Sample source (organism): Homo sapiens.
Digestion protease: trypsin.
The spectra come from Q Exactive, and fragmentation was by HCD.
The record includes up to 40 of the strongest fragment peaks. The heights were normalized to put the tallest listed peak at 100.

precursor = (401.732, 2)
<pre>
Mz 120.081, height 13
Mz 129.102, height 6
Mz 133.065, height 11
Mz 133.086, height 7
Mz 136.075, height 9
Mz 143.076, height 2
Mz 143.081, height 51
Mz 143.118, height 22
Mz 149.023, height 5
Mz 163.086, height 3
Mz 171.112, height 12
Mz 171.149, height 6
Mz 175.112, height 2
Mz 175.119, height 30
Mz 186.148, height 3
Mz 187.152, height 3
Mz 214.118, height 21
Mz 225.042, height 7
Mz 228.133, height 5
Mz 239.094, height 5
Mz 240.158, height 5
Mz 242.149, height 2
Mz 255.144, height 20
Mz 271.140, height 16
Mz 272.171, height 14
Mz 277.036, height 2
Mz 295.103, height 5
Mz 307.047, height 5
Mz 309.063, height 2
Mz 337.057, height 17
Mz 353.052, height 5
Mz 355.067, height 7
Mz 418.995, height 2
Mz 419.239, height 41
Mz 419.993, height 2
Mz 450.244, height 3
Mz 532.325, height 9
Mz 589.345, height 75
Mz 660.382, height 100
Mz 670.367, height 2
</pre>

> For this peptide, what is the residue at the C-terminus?
That is arginine (R).

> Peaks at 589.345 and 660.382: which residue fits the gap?
Difference 71.037, in line with alanine (A) (residue mass 71.037).

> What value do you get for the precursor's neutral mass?
801.449 Da; that is (m/z − 1.00728) times 2.

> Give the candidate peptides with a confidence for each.
#1 (+43.01)-VAGIFPR | probable, 85%
#2 other | outside chance, 15%

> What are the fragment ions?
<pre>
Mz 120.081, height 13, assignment imm(F)
Mz 129.102, height 6, assignment unassigned
Mz 133.065, height 11, assignment unassigned
Mz 133.086, height 7, assignment unassigned
Mz 136.075, height 9, assignment unassigned
Mz 143.076, height 2, assignment unassigned
Mz 143.081, height 51, assignment b1
Mz 143.118, height 22, assignment int. GI-CO
Mz 149.023, height 5, assignment unassigned
Mz 163.086, height 3, assignment unassigned
Mz 171.112, height 12, assignment int. GI
Mz 171.149, height 6, assignment unassigned
Mz 175.112, height 2, assignment unassigned
Mz 175.119, height 30, assignment y1
Mz 186.148, height 3, assignment unassigned
Mz 187.152, height 3, assignment unassigned
Mz 214.118, height 21, assignment b2
Mz 225.042, height 7, assignment unassigned
Mz 228.133, height 5, assignment unassigned
Mz 239.094, height 5, assignment unassigned
Mz 240.158, height 5, assignment unassigned
Mz 242.149, height 2, assignment int. AGI
Mz 255.144, height 20, assignment y2-NH3
Mz 271.140, height 16, assignment b3
Mz 272.171, height 14, assignment y2
Mz 277.036, height 2, assignment unassigned
Mz 295.103, height 5, assignment unassigned
Mz 307.047, height 5, assignment unassigned
Mz 309.063, height 2, assignment unassigned
Mz 337.057, height 17, assignment unassigned
Mz 353.052, height 5, assignment unassigned
Mz 355.067, height 7, assignment unassigned
Mz 418.995, height 2, assignment unassigned
Mz 419.239, height 41, assignment y3
Mz 419.993, height 2, assignment unassigned
Mz 450.244, height 3, assignment unassigned
Mz 532.325, height 9, assignment y4
Mz 589.345, height 75, assignment y5
Mz 660.382, height 100, assignment y6
Mz 670.367, height 2, assignment unassigned
</pre>

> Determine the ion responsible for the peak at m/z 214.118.
The identity of the m/z 214.118 peak is b2: the first 2 residues (VA), charge 1+.